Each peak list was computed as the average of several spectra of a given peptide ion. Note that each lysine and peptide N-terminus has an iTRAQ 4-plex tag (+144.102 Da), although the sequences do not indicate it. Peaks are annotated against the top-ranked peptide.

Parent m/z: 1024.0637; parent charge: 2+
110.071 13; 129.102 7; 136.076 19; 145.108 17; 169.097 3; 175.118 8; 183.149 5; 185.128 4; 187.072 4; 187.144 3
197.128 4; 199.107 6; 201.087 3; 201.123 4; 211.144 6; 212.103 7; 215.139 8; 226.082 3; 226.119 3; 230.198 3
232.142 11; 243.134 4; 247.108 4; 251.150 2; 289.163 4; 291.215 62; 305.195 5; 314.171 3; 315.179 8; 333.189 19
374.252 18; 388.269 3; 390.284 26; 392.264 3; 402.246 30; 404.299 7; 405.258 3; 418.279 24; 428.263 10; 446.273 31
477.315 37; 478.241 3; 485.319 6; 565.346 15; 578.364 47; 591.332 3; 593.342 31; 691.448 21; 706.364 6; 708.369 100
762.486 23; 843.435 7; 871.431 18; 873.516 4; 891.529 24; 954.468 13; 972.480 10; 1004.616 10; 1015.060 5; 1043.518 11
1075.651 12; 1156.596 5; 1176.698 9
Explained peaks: immonium Y 136.076 | intact tag 145.108 | int(AI) 185.128 | int(TL-CO) 187.144 | int(TL-H2O) 197.128 | int(EA) 201.087 | int(TL) 215.139 | b1 232.142 | int(IE) 243.134 | y1 291.215 | a2 305.195 | int(AIE) 314.171 | b2-H2O 315.179 | b2 333.189 | y2 390.284 | a3 418.279 | b3-H2O 428.263 | b3 446.273 | y3 477.315 | a4 565.346 | y4 578.364 | b4 593.342 | y5 691.448 | b5 708.369 | y6 762.486 | a6 843.435 | b6 871.431 | y7-H2O 873.516 | y7 891.529 | b7-H2O 954.468 | b7 972.480 | y8 1004.616 | prec-H2O²⁺ 1015.060 | b8 1043.518 | y9 1075.651 | b9 1156.596 | y10 1176.698
Proposed peptide: STLFDYTAIEALTSVK
ID confidence: 0.99
Modified residues: only the fixed ones; Molecular formula: C88[13C]6H151N19[15N]2O29; Matched intensity: 80%; Bonds covered: 15 of 15; Order not fixed by the main ion series: none

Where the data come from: Sample organism: Plasmodium falciparum. MS2 fragmentation method: HCD.